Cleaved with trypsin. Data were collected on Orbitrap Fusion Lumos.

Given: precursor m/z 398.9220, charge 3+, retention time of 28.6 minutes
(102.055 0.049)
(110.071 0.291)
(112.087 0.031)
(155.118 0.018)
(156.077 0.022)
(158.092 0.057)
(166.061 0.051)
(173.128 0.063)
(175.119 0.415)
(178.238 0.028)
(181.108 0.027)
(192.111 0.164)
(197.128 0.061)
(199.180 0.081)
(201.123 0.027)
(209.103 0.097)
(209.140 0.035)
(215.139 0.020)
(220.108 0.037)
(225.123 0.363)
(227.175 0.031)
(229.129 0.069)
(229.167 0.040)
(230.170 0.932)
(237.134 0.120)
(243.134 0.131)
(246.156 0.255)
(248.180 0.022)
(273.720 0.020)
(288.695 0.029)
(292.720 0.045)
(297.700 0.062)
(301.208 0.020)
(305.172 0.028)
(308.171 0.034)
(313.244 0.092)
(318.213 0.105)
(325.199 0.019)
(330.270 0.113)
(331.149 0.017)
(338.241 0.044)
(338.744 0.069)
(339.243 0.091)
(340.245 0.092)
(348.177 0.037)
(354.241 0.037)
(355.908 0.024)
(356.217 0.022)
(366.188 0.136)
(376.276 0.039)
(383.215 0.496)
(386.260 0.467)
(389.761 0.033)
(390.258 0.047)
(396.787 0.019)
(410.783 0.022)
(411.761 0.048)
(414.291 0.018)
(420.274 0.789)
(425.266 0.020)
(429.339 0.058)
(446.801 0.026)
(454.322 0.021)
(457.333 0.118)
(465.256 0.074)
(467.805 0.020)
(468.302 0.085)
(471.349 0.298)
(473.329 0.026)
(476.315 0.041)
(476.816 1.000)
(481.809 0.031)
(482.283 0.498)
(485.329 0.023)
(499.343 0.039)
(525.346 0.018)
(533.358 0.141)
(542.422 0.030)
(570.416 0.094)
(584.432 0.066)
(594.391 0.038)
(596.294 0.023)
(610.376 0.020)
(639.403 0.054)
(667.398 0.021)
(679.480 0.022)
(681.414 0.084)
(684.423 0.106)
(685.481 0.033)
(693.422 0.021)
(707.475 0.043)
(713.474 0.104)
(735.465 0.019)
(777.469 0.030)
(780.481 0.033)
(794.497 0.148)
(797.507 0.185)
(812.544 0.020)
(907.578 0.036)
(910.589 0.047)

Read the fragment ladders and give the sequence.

The precursor ion at m/z 398.9220 carries charge 3+, so its neutral mass is 1193.744 Da.

Reading the y ions from the C-terminus, with water plus a proton (19.018) as the start:
y1 175.119: +156.101 = R
y2 246.156: +71.037 = A
y3 383.215: +137.059 = H
y4 482.283: +99.068 = V
Remainder from the last y ion to MH+: 712.47 = a stretch that the mass alone does not identify

b series, read from the N-terminus, starting from a proton (1.007):
b2 243.134: +242.127 = possibly E + L/I (order not shown)
b3 356.217: +113.083 = L/I
b4 713.474: +357.257 = K(+229.16)
b5 812.544: +99.070 = V
MH+ less water exceeds the last b ion by 364.20, corresponding to a stretch that the mass alone does not identify

From these steps alone: [242.127 Da]LK(tmt)VHAR. Leu and Ile weigh the same, so both are written L.

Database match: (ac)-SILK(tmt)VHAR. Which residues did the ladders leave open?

(ac)-SI weighs 242.127, for the gap of 242.127.
The peptide's calculated mass is 1193.745 Da.

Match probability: 0.99
Fragment matches:
- y1 +R, 175.119
- y2 +A, 246.156
- y3 +H, 383.215
- y3^2, 192.111
- y4 +V, 482.283
- y5^2 +K(tmt), 420.274
- y6^2 +L, 476.816
- y6^3, 318.213
- y7^2 +I, 533.358
- y7^3, 355.908
- b2 +(ac)-SI, 243.134
- b3 +L, 356.217
- b4 +K(tmt), 713.474
- b5 +V, 812.544
- y1-NH3, 158.092
- y2-NH3, 229.129
- y3-NH3, 366.188
- y4-NH3, 465.256
- y5-NH3^2, 411.761
- y6-NH3^2, 468.302
- b2-H2O, 225.123
- a1, 102.055
- a2, 215.139
- a4, 685.481
- internal HA-CO, 181.108
- internal IL-CO, 199.180
- internal HA, 209.103
- internal VH-CO, 209.140
- internal IL, 227.175
- internal VH, 237.134
- internal VHA, 308.171
- internal K(tmt)V-CO, 429.339
- internal K(tmt)V, 457.333
- internal LK(tmt), 471.349
- internal LK(tmt)V, 570.416
- internal ILK(tmt), 584.432
- internal K(tmt)VH, 594.391
- internal LK(tmt)VH, 707.475
- H immonium, 110.071
- R-NH3 immonium, 112.087
- intact tag, 230.170